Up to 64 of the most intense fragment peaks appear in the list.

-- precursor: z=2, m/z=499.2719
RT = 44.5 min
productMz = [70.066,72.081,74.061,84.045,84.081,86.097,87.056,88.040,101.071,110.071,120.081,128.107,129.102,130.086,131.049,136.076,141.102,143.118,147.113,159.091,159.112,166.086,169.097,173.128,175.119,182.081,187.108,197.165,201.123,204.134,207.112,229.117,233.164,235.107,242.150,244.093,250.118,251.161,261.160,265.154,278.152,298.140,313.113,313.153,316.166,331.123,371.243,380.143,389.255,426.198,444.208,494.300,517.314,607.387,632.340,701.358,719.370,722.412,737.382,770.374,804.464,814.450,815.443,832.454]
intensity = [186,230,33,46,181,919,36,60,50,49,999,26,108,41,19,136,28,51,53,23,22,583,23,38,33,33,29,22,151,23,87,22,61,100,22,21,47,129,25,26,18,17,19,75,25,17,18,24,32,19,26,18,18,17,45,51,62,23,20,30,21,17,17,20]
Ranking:
1) KFIQDSIF (confidence 0.98)
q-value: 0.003
Measured neutral mass: 996.529 Da
Termini: one end was not made by the enzyme
Peaks accounted for: y1 166.086, b3 389.255, b4 517.314, b5 632.340, b6 719.370, b7 832.454, y2-H2O 261.160, b3-H2O 371.243, b6-H2O 701.358, b7-H2O 814.450, a7 804.464, internal-SI-CO 173.128, internal-SI 201.123, internal-IQ 242.150, internal-QD 244.093, internal-QDS-H2O 313.113, internal-QDS 331.123, internal-IQDS 444.208, Imm-Q-NH3 84.045, Imm-K-NH3 84.081, Imm-L/I 86.097, Imm-D 88.040, Imm-Q 101.071, Imm-F 120.081

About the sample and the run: Experimental condition: genotype: wild type; material: liver. For digestion, trypsin was used. Frag. method: HCD.